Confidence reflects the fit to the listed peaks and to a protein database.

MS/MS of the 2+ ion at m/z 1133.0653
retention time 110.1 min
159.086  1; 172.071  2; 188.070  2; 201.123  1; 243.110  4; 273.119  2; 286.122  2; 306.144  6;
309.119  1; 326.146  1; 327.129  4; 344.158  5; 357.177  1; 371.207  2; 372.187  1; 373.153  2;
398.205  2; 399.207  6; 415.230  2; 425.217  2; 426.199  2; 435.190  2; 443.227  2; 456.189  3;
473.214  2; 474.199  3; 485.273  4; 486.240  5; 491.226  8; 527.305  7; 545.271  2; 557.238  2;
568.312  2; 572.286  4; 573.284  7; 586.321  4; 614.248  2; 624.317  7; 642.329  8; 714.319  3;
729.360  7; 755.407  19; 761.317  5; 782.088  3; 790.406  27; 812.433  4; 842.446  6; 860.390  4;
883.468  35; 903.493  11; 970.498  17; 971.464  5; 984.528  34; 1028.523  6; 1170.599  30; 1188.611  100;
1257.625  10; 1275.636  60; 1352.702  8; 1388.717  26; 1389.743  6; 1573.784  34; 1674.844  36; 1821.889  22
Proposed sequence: VTNGAFTGEISPGMIKDLGATW, probability 0.90
Calculated mass: 2264.1147 Da
Matched intensity: 49%
Taxon: Mus musculus
Measured neutral mass: 2264.116 Da
Termini: one end was not made by the enzyme
What each peak is: {"1188.61": "y11", "1275.64": "y12", "1170.60": "y11-H2O", "790.41": "y7", "1388.72": "y13", "903.49": "y8", "1257.63": "y12-H2O", "642.33": "int PGMIKD", "399.21": "int PGMI", "306.14": "y2", "344.16": "int TNGA", "243.11": "int NGA", "572.29": "b6-H2O", "286.12": "int PGM", "425.22": "b5-H2O", "443.23": "b5", "273.12": "int TNG", "373.15": "int SPGM", "172.07": "int NG", "426.20": "b5-NH3", "415.23": "a5", "201.12": "b2", "372.19": "b4", "357.18": "int DLGA"}

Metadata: The biological material was derived from Mus musculus. Sample details: strain: CBB6F1; material: mandible (dentary); genotype: wild type; treatment: post-mortem at 21 °C; time: 24 h post-mortem. Digestion was done with trypsin. The instrument in this experiment was Q Exactive.